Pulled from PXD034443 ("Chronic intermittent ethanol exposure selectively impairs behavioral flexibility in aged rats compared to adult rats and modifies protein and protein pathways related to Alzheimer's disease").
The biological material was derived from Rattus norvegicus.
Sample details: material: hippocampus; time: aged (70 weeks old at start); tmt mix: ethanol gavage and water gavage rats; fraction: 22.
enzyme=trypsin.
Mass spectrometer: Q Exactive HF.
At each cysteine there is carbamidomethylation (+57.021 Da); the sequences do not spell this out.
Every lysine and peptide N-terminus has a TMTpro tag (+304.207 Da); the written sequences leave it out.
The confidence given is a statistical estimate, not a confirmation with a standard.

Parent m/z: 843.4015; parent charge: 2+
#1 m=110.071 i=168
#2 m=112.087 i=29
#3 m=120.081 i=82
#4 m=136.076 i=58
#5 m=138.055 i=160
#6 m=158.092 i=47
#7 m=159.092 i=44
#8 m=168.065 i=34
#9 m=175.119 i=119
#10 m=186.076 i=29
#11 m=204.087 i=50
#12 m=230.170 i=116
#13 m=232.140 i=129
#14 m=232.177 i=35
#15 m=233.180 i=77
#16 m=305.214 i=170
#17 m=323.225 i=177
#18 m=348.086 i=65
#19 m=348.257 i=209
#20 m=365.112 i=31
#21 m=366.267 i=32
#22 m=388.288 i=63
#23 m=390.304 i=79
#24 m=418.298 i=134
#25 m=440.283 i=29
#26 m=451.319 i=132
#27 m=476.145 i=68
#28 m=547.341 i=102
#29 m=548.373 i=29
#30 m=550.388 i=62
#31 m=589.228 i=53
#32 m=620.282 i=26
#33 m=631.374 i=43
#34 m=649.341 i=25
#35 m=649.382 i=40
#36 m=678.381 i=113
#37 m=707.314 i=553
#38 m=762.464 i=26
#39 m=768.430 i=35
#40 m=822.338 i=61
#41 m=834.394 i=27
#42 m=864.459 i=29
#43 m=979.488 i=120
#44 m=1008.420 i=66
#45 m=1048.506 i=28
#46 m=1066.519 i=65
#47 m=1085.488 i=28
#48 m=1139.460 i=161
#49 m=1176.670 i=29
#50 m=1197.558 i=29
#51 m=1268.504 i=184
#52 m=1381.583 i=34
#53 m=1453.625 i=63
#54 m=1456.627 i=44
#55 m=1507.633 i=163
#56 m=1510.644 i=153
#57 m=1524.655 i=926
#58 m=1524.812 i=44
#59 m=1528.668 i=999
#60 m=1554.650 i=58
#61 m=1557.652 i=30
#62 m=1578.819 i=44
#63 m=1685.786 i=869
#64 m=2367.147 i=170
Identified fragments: 175.119 y1 +R, 232.140 y2 +G, 620.282 y5 +MQE, 707.314 y6 +S, 822.338 y7 +D, 1008.420 y8 +W, 1139.460 y9 +M, 1268.504 y10 +E, 418.298 b1 +I, 547.341 b2 +E, 678.381 b3 +M, 864.459 b4 +W, 979.488 b5 +D, 1066.519 b6 +S, 1197.558 b7 +M, 158.092 y1-NH3, 1048.506 b6-H2O, 390.304 a1, 834.394 precursor-H2O 2+, 1685.786 precursor, 112.087 imm R-NH3, 159.092 imm W, 305.214 intact tag
Likeliest peptide: IEMWDSMQEGR
How sure: very strong, 99%
Not ruled out: -
Mods: only the fixed ones; Elemental formula: C65[13C]7H113N17[15N]2O23S2; Calculated mass: 1684.7874 Da; Error: +0.6 ppm; Intensity explained: 40%; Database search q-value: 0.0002; Measured neutral mass: 1684.788 Da; Order taken from the database: Q8-E9